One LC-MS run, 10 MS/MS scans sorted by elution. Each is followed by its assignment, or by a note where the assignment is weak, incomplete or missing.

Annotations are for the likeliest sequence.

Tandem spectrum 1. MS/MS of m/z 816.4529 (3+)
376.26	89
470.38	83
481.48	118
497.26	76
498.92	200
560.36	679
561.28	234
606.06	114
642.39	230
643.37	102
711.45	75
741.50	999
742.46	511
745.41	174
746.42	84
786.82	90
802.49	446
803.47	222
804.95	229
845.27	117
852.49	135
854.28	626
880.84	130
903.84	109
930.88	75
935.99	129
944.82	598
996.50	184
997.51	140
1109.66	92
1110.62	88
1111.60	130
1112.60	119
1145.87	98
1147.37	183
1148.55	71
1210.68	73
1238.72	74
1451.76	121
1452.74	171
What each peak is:
m/z 376.26: y(1) +K(tmt)
m/z 560.36: y(3) +PS
m/z 745.41: y(5) +GQ
m/z 802.49: y(6) +G
m/z 470.38: y(7)++ +H
m/z 996.50: y(8) +G
m/z 1111.60: y(9) +N(deam)
m/z 1210.68: y(10) +V
m/z 606.06: y(10)++
m/z 854.28: y(15)++
m/z 903.84: y(16)++ +V
m/z 642.39: b(4)
m/z 741.50: b(5) +V
m/z 1109.66: b(9)
m/z 880.84: b(16)++
m/z 944.82: b(17)++ +Q
m/z 498.92: y(8)++ or b(8)++
m/z 935.99: b(17)-NH3++ or b(17)-H2O++
m/z 1451.76: y(12) or b(12)
m/z 561.28: y(3) isotope
m/z 643.37: b(4) isotope
m/z 742.46: b(5) isotope
m/z 746.42: y(5) isotope
m/z 803.47: y(6) isotope
m/z 997.51: y(8) isotope
Candidate sequences:
#1 (tmt)-NNALVPGTIQVN(deam)GHGGQPSK(tmt) (confidence 90%)
Formula: C100[13C]8H177N29[15N]2O33 | Protein's organism: Homo sapiens

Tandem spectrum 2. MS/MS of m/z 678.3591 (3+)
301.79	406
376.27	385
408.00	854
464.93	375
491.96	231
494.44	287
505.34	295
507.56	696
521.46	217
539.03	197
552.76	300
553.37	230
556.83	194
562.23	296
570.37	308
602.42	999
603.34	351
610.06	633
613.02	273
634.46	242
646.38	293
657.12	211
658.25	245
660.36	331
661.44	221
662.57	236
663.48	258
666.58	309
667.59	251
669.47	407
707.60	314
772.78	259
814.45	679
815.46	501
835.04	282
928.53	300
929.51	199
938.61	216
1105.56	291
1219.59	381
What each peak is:
m/z 376.27: y(1) +K(tmt)
m/z 505.34: y(2) +E
m/z 602.42: y(3) +P
m/z 301.79: y(3)++
m/z 814.45: y(5) +PD
m/z 408.00: y(5)++
m/z 928.53: y(6) +N
m/z 464.93: y(6)++
m/z 521.46: y(7)++ +I
m/z 570.37: b(3) +(tmt)-QLV
m/z 552.76: b(7)++
m/z 610.06: b(8)++ +N
m/z 658.25: b(9)++ +P
m/z 603.34: y(3) isotope
m/z 929.51: y(6) isotope
Candidate sequences:
#1 (tmt)-QLVNM(ox)C(cam)INPDPEK(tmt) isolated at M+1 (confidence 95%)
Formula: C81[13C]8H148N20[15N]2O27S2 | Protein's organism: Homo sapiens

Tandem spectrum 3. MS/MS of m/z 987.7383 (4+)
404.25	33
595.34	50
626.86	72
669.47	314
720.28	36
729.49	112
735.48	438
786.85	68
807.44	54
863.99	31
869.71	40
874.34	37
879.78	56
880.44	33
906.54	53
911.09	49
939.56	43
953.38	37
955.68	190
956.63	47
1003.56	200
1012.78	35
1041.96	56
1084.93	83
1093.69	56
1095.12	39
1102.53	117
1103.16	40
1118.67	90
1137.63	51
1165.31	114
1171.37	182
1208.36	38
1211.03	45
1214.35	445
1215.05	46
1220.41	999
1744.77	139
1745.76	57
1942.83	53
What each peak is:
m/z 953.38: y(9)
m/z 1744.77: y(17)
m/z 1942.83: y(19) +PT
m/z 807.44: b(5)
m/z 404.25: b(5)++
m/z 939.56: b(17)++
m/z 1003.56: b(18)++ +Q
m/z 669.47: b(18)+++
m/z 1102.53: b(20)++ +PT
m/z 735.48: b(20)+++
m/z 1084.93: b(30)+++
m/z 1118.67: b(31)+++ +T
m/z 1137.63: b(32)+++ +G
m/z 1220.41: b(34)+++ +TF
m/z 729.49: b(20)-H2O+++
m/z 955.68: b(27)-H2O+++
m/z 1165.31: b(33)-H2O+++
m/z 1214.35: b(34)-H2O+++
m/z 1171.37: b(33)+++ or b(22)-NH3++
Candidate sequences:
#1 (tmt)-VEHPN(deam)GTGVLGPHSPPAQPTPGPPDNTLQETGTFPSS (confidence 80%)

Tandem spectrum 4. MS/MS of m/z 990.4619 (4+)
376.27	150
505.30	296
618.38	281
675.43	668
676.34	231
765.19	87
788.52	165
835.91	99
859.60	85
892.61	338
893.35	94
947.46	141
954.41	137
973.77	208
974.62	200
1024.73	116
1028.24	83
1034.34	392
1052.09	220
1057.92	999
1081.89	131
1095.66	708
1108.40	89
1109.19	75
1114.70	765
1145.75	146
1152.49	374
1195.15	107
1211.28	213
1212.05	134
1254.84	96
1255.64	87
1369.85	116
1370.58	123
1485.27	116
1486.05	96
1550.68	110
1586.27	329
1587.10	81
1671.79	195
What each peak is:
m/z 376.27: y(1) +K(tmt)
m/z 505.30: y(2) +E
m/z 618.38: y(3) +I
m/z 675.43: y(4) +G
m/z 788.52: y(5) +I
m/z 859.60: y(6) +A
m/z 835.91: b(13)++
m/z 892.61: b(14)++ +L
m/z 973.77: b(15)++ +Y
m/z 1024.73: b(16)++ +T
m/z 1081.89: b(17)++ +N
m/z 1145.75: b(18)++ +Q
m/z 1211.28: b(19)++ +M
m/z 1254.84: b(20)++ +S
m/z 1369.85: b(22)++ +TE
m/z 947.46: y(15)-NH3++ or y(15)-H2O++
m/z 676.34: y(4) isotope
Candidate sequences:
#1 (tmt)-GNSNAEC(cam)NPHC(cam)AELYTNQMSTETEMAIGIEK(tmt) isolated at M+1 (confidence 45%)
#2 (tmt)-GNSNAEC(cam)NPHC(cam)AELYTN(deam)QMSTETEMAIGIEK(tmt) (confidence 20%)
#3 (tmt)-GN(deam)SNAEC(cam)NPHC(cam)AELYTNQMSTETEMAIGIEK(tmt) (confidence 10%)
#4 (tmt)-GNSNAEC(cam)N(deam)PHC(cam)AELYTNQMSTETEMAIGIEK(tmt) (confidence 10%)
Deamidation and a 13C precursor both add about 1 Da.
Protein's organism: Homo sapiens

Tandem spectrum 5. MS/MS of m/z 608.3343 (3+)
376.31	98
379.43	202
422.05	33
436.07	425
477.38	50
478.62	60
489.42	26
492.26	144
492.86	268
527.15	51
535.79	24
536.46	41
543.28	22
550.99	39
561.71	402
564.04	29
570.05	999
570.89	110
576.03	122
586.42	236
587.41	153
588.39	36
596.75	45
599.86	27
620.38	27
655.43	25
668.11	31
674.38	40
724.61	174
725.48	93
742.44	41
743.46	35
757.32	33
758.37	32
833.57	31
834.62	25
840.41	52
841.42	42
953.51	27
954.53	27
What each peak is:
m/z 376.31: y(1) +K(tmt)
m/z 489.42: y(2) +L
m/z 586.42: y(3) +P
m/z 840.41: y(5) +SS(ph)
m/z 953.51: y(6) +I
m/z 477.38: y(6)++
m/z 620.38: b(3) +(tmt)-DFQ
m/z 757.32: b(4) +H
m/z 379.43: b(4)++
m/z 436.07: b(5)++ +L
m/z 535.79: b(7)++ +IS
m/z 724.61: b(10)++ +S(ph)PL
m/z 655.43: y(4)-H3PO4
m/z 742.44: y(5)-H3PO4
m/z 570.05: b(8)-H3PO4++
m/z 492.26: b(2) or b(6)++
m/z 576.03: parent-H3PO4+++
Candidate sequences:
#1 (tmt)-DFQHLISS(ph)PLK(tmt) (confidence 80%)
#2 (tmt)-DFQHLIS(ph)SPLK(tmt) (confidence 15%)
The doubt is over which residue is modified.
Protein's organism: Homo sapiens

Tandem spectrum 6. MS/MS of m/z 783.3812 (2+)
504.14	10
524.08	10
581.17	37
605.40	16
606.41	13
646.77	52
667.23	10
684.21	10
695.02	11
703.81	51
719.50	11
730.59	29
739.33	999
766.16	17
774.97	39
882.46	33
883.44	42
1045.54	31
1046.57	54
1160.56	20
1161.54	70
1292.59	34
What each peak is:
m/z 605.40: b(3) +(tmt)-VYI
m/z 882.46: b(5) +NY
m/z 1045.54: b(6) +Y
m/z 1160.56: b(7) +D
m/z 667.23: y(6)-NH3
Candidate sequences:
#1 (tmt)-VYINYYDMNAA (confidence 90%)
Formula: C69[13C]4H105N14[15N]O21S | Protein's organism: Homo sapiens | Specificity: one end was not made by the enzyme

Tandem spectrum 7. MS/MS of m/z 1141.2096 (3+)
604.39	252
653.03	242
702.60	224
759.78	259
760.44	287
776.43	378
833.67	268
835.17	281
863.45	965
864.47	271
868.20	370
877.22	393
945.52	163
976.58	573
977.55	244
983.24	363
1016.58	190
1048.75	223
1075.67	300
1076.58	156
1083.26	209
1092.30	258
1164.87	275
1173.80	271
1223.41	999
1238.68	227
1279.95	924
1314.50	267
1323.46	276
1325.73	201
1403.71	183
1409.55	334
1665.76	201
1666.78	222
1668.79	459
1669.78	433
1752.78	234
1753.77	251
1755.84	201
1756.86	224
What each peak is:
m/z 604.39: y(4)
m/z 776.43: y(6) +GD
m/z 863.45: y(7) +S
m/z 976.58: y(8) +I
m/z 1075.67: y(9) +V
m/z 1238.68: y(10) +Y
m/z 1325.73: y(11) +S
m/z 1668.79: y(14) +PDM
m/z 835.17: y(14)++
m/z 1755.84: y(15) +S
m/z 945.52: b(7)
m/z 1016.58: b(8) +A
m/z 653.03: b(10)++ +C(cam)Q
m/z 1403.71: b(11) +V
m/z 702.60: b(11)++
m/z 759.78: b(12)++ +D
m/z 1665.76: b(13) +F
m/z 833.67: b(13)++
m/z 1752.78: b(14) +S
m/z 877.22: b(14)++
m/z 983.24: b(16)++ +PD
m/z 1048.75: b(17)++ +M
m/z 1092.30: b(18)++ +S
m/z 1173.80: b(19)++ +Y
m/z 1223.41: b(20)++ +V
m/z 1279.95: b(21)++ +I
m/z 1323.46: b(22)++ +S
m/z 1409.55: b(24)++ +GD
m/z 868.20: b(14)-H2O++
m/z 1083.26: b(18)-H2O++
m/z 864.47: y(7) isotope
m/z 977.55: y(8) isotope
m/z 1076.58: y(9) isotope
m/z 1666.78: b(13) isotope
m/z 1669.78: y(14) isotope
m/z 1753.77: b(14) isotope
m/z 1756.86: y(15) isotope
Candidate sequences:
#1 (tmt)-GHMVAGYAC(cam)QVDFSPDMSYVISGDGNGK(tmt) isolated at M+1 (confidence 95%)
Formula: C142[13C]8H228N36[15N]2O47S3 | Protein's organism: Homo sapiens

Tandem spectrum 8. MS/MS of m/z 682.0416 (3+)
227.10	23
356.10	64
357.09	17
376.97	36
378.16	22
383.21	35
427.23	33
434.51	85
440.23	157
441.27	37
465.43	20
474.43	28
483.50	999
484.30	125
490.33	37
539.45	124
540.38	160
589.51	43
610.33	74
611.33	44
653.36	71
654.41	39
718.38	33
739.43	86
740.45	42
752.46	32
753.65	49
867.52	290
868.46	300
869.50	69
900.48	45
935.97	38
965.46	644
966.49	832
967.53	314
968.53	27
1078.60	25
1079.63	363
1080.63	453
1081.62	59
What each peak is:
m/z 383.21: y(3) +HAR
m/z 440.23: y(4) +G
m/z 539.45: y(5) +V
m/z 610.33: y(6) +A
m/z 739.43: y(7) +E
m/z 868.46: y(8) +E
m/z 965.46: y(9) +P
m/z 483.50: y(9)++
m/z 1078.60: y(10) +L
m/z 589.51: y(11)++ +V
m/z 490.33: b(2) +(tmt)-FI
m/z 653.36: b(3) +Y
m/z 752.46: b(4) +V
m/z 867.52: b(5) +D
m/z 966.49: b(6) +V
m/z 1079.63: b(7) +L
m/z 753.65: b(11)++
m/z 900.48: b(14)++ +VGH
m/z 935.97: b(15)++ +A
m/z 434.51: y(8)++ or b(5)++
m/z 441.27: y(4) isotope
m/z 654.41: b(3) isotope
m/z 740.45: y(7) isotope
m/z 869.50: y(8) isotope
m/z 967.53: b(6) isotope
Candidate sequences:
#1 (tmt)-FIYVDVLPEEAVGHAR (confidence 99%)
Formula: C92[13C]4H147N22[15N]O26 | Protein's organism: Homo sapiens

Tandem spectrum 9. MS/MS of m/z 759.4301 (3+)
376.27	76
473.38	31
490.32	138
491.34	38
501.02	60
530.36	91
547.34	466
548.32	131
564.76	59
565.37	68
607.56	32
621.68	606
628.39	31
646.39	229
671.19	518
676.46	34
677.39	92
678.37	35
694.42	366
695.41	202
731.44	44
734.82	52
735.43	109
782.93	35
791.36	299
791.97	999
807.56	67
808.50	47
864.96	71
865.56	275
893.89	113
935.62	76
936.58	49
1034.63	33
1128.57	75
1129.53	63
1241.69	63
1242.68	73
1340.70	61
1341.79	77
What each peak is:
m/z 376.27: y(1) +K(tmt)
m/z 490.32: y(2) +N
m/z 547.34: y(3) +G
m/z 694.42: y(4) +F
m/z 807.56: y(5) +I
m/z 935.62: y(6) +Q
m/z 1034.63: y(7) +V
m/z 628.39: b(4)
m/z 1128.57: b(8)
m/z 564.76: b(8)++
m/z 1241.69: b(9) +I
m/z 621.68: b(9)++
m/z 1340.70: b(10) +V
m/z 671.19: b(10)++
m/z 734.82: b(11)++ +Q
m/z 791.36: b(12)++ +I
m/z 864.96: b(13)++ +F
m/z 473.38: y(2)-NH3
m/z 530.36: y(3)-NH3
m/z 676.46: y(4)-H2O
m/z 677.39: y(4)-NH3
m/z 491.34: y(2) isotope
m/z 548.32: y(3) isotope
m/z 678.37: y(4)-NH3 isotope
m/z 695.41: y(4) isotope
m/z 936.58: y(6) isotope
m/z 1129.53: b(8) isotope
Candidate sequences:
#1 (tmt)-LEVGENEQIVQIFGNK(tmt) isolated at M+1 (confidence 98%)
Formula: C96[13C]8H169N23[15N]2O31 | Protein's organism: Homo sapiens

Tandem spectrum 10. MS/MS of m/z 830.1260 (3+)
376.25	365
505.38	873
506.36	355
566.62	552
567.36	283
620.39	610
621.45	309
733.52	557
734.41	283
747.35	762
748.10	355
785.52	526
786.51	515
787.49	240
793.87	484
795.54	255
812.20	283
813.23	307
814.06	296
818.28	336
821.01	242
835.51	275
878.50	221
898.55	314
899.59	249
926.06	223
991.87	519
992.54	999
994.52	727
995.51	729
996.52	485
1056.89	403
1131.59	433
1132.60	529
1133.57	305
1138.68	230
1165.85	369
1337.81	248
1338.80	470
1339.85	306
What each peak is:
m/z 376.25: y(1) +K(tmt)
m/z 505.38: y(2) +E
m/z 620.39: y(3) +D
m/z 733.52: y(4) +I
m/z 994.52: y(6) +C(cam)T
m/z 1131.59: y(7) +H
m/z 785.52: b(5)
m/z 898.55: b(6) +I
m/z 747.35: b(12)++
m/z 991.87: b(16)++
m/z 567.36: b(3)-H2O
m/z 1337.81: b(11)-H2O
m/z 506.36: y(2) isotope
m/z 621.45: y(3) isotope
m/z 734.41: y(4) isotope
Candidate sequences:
#1 (tmt)-ELIAEIGSLSLHC(cam)TIDEK(tmt) isolated at M+2 (confidence 90%)
Formula: C103[13C]8H186N24[15N]2O35S | Protein's organism: Homo sapiens

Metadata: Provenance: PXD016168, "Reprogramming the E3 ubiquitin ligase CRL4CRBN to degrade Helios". The sample comes from Homo sapiens. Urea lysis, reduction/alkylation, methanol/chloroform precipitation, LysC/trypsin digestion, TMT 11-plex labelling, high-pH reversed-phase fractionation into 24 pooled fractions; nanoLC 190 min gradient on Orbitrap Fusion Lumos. Conditions of this sample: run type: fraction series; strain: Jurkat; material: cells; health: T-cell acute lymphoblastic leukemia cell line; time: 4 hours; tmt channels: vehicle (DMSO) x3, ALV1 1 µM, ALV2 1 µM; fraction: 3. The enzyme used for digestion was trypsin. Instrument: Orbitrap Fusion Lumos, CID. The fragment scans are low resolution (about ±0.5 m/z).